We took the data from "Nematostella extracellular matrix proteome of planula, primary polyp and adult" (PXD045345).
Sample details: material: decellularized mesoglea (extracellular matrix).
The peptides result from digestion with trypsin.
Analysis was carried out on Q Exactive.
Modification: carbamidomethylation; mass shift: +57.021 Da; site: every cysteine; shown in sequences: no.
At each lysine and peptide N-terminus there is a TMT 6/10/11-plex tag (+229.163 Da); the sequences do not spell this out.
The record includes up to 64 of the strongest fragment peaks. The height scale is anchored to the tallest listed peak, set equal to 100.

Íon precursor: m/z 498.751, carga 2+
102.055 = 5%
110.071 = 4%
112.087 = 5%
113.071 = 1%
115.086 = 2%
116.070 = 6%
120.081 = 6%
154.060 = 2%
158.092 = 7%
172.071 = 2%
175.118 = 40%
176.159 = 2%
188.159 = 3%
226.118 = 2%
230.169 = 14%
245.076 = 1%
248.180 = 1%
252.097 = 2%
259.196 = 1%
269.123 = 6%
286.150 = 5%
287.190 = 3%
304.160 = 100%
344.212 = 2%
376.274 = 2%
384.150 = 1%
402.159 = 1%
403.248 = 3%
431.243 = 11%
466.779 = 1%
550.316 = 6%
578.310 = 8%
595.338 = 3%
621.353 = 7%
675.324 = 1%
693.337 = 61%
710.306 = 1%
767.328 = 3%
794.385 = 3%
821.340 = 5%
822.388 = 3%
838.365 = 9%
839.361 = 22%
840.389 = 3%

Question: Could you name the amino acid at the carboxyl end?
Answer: R, arginine.

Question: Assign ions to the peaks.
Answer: 102.055 = immonium E | 112.087 = immonium R-NH3 | 120.081 = immonium F | 158.092 = y1-NH3 | 175.118 = y1 | 230.169 = tag ion | 245.076 = internal DE | 259.196 = a1 | 286.150 = y2-H2O | 287.190 = b1 | 304.160 = y2 | 344.212 = b2 | 402.159 = y3-NH3 | 403.248 = a3 | 431.243 = b3 | 550.316 = a4 | 578.310 = b4 | 675.324 = b5-H2O | 693.337 = b5 | 710.306 = y6

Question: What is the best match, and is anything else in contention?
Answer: GGSFDER, very high, 99%

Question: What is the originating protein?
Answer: Creatine kinase (NEMVEDRAFT_v1g239568, A7RNE1), residues 101 to 107.

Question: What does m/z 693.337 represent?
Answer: You are looking at b5 at m/z 693.337, which corresponds to the first 5 residues (GGSFD), charge 1+.

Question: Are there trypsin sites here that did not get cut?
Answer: There are none.

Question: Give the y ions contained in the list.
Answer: y1, y2 and y6.